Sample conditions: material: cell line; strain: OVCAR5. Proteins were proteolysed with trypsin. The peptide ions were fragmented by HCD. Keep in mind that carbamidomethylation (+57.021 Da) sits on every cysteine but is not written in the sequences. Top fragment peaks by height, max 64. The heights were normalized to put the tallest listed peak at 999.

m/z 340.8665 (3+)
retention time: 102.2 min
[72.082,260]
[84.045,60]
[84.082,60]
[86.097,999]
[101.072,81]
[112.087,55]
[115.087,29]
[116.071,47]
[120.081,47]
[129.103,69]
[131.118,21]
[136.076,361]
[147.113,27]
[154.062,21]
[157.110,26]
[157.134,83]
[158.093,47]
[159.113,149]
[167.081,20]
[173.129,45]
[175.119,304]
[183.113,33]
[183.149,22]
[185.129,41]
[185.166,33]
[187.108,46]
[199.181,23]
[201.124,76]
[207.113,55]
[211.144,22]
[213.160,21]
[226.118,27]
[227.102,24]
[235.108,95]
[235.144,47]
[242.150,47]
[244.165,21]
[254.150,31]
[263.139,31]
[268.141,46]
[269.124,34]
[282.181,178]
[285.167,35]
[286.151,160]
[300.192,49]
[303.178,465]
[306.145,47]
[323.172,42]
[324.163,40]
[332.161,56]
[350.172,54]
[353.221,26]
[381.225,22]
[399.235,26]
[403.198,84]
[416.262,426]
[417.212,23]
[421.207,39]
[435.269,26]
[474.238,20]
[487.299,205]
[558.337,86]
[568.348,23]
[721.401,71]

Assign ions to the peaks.
imm(V) = 72.082; imm(Q-NH3) = 84.045; imm(L/I) = 86.097; imm(Q) = 101.072; imm(R-NH3) = 112.087; imm(Y) = 136.076; y1-H2O = 157.110; AL-CO internal = 157.134; y1-NH3 = 158.093; SV-CO internal = 159.113; a2 = 173.129; y1 = 175.119; b2-H2O = 183.113; AL internal = 185.129; SV internal = 187.108; b2 = 201.124; YA-CO internal = 207.113; YA internal = 235.108; VY-CO internal = 235.144; LQ internal = 242.150; VY internal = 263.139; b3-H2O = 282.181; y2-H2O = 285.167; y2-NH3 = 286.151; b3 = 300.192; y2 = 303.178; YAA internal = 306.145; SVY-H2O internal = 332.161; SVY internal = 350.172; y3-NH3 = 399.235; y3 = 416.262; SVYA internal = 421.207; y4 = 487.299; y5 = 558.337; y6 = 721.401

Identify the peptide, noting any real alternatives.
1. LSVYAALQR (confident, 99%)